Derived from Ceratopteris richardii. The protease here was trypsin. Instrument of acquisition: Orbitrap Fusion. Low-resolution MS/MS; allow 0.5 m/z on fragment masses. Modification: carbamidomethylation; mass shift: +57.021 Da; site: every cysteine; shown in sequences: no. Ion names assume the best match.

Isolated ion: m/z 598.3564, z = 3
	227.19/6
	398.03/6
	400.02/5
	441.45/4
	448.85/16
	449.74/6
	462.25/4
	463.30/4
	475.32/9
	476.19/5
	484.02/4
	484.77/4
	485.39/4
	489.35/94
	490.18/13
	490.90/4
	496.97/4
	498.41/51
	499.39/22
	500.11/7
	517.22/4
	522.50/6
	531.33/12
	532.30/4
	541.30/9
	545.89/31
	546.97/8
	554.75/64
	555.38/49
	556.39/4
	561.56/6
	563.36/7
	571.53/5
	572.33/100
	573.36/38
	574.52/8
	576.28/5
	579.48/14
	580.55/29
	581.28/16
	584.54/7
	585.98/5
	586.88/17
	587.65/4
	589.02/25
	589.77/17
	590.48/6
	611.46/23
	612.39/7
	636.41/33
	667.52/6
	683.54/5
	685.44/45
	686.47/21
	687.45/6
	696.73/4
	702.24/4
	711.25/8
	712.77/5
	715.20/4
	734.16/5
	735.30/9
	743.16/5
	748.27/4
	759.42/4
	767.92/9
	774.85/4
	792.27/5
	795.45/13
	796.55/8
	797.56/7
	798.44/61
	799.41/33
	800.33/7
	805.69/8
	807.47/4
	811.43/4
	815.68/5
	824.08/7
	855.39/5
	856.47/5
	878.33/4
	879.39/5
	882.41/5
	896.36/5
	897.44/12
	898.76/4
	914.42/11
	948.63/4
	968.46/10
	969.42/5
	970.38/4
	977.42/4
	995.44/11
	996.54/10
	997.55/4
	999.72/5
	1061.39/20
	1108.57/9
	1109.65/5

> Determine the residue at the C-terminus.
Lysine, symbol K.

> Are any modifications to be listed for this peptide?
No.

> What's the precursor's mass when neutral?
1792.047 Da [(m/z − 1.00728) × 3].

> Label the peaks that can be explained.
m/z 448.85: b8++
m/z 475.32: y4+
m/z 489.35: b9-H2O++
m/z 498.41: b9++
m/z 541.30: a5+
m/z 545.89: b10-H2O++
m/z 554.75: b10++
m/z 572.33: y5+
m/z 573.36: y5+ 13C
m/z 611.46: b11++
m/z 685.44: y6+
m/z 686.47: y6+ 13C
m/z 767.92: b14++
m/z 795.45: b7+
m/z 796.55: b7+ 13C
m/z 798.44: y7+
m/z 799.41: y7+ 13C
m/z 896.36: b8+
m/z 897.44: y8+
m/z 995.44: b9+
m/z 1108.57: b10+
m/z 1109.65: b10+ 13C

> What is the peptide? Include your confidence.
AERPDLLTVILPQSLK (99%)

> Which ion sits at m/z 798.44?
The peak at m/z 798.44 belongs to y7+, i.e. the last 7 residues (ILPQSLK), charge 1+.

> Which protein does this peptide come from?
Uncharacterized protein (KP509_13G094200, A0A8T2TI35), residues 187 to 202.

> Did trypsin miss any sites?
No site was missed.

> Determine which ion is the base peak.
The annotation at m/z 572.33 is y5+, which stands for the last 5 residues (PQSLK), charge 1+.